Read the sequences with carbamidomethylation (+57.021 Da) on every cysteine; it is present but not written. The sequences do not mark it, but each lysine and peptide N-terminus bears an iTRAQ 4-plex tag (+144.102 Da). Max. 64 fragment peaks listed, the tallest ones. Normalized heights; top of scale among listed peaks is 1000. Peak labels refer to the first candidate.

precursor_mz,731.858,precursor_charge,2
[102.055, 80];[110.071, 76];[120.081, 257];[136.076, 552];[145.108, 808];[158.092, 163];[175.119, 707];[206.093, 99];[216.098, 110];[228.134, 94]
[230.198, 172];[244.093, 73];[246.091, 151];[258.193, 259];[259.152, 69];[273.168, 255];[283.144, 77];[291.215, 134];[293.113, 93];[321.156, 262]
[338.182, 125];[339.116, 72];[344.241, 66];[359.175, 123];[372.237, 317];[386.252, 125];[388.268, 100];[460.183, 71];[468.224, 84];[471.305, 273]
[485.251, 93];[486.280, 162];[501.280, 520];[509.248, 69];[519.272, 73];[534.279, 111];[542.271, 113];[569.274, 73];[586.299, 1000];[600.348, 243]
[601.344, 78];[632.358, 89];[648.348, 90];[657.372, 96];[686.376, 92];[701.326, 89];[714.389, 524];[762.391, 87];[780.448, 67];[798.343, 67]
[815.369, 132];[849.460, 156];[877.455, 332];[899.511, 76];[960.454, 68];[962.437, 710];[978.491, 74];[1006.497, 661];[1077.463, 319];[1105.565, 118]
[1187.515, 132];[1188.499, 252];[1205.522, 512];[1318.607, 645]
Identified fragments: 175.12 [y1 +R], 338.18 [y2 +Y], 485.25 [y3 +F], 586.30 [y4 +T], 701.33 [y5 +D], 815.37 [y6 +N], 962.44 [y7 +F], 1077.46 [y8 +D], 1205.52 [y9 +Q], 258.19 [b1 +I], 386.25 [b2 +Q], 501.28 [b3 +D], 648.35 [b4 +F], 762.39 [b5 +N], 158.09 [y1-17], 321.16 [y2-17], 468.22 [y3-17], 569.27 [y4-17], 798.34 [y6-17], 1187.52 [y9-18], 1188.50 [y9-17], 960.45 [b7-18], 230.20 [a1], 216.10 [internal QD-28], 244.09 [internal QD], 120.08 [imm F], 136.08 [imm Y], 145.11 [tag ion]
What it could be: {"IQDFNDTFYR": "99%"}
PTMs: only the fixed ones
Molecular formula: C64[13C]3H95N16[15N]O20
Calculated mass: 1461.7010 Da
Matched intensity: 57%
Backbone bonds with an ion: 9 of 9
Stretches of unproven order: none

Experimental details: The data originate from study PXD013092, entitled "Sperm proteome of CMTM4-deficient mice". Taxonomy: Mus musculus. Recorded for this sample: material: sperm; itraq mix: Cmtm4 knockout and wild type. Protein digestion was performed with trypsin. The measurements were made on Q Exactive.